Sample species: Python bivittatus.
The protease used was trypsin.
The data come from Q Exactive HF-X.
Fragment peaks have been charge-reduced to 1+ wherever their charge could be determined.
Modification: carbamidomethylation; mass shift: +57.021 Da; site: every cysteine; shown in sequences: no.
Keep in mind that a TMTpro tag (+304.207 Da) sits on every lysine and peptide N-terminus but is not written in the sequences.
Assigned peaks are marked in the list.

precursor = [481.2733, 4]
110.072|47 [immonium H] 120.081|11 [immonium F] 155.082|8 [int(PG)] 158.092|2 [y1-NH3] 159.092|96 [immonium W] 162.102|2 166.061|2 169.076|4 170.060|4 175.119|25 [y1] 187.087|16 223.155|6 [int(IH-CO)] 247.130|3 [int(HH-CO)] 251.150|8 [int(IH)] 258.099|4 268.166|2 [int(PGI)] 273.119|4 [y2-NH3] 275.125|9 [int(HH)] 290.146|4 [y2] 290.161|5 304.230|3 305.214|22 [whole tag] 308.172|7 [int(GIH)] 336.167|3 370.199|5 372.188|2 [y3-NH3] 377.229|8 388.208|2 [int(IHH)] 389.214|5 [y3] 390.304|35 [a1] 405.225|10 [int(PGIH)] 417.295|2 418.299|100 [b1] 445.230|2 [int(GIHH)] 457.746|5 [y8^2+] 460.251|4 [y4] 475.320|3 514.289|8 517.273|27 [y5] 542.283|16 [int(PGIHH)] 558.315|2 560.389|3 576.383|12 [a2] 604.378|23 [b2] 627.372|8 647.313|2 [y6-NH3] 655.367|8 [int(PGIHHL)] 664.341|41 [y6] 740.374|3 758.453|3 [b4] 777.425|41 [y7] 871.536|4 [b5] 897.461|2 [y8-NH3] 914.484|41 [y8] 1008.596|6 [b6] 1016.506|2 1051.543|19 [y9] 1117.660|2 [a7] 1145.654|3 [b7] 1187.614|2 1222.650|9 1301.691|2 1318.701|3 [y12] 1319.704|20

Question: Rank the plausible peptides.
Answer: LWPGIHHLFGAVDR
Confidence: high

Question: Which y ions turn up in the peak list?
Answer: y1, y2, y3, y4, y5, y6, y7, y8, y9 and y12.

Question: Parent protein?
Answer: Lipase maturation factor (LMF2, A0A9F2R9J5), residues 423 to 436.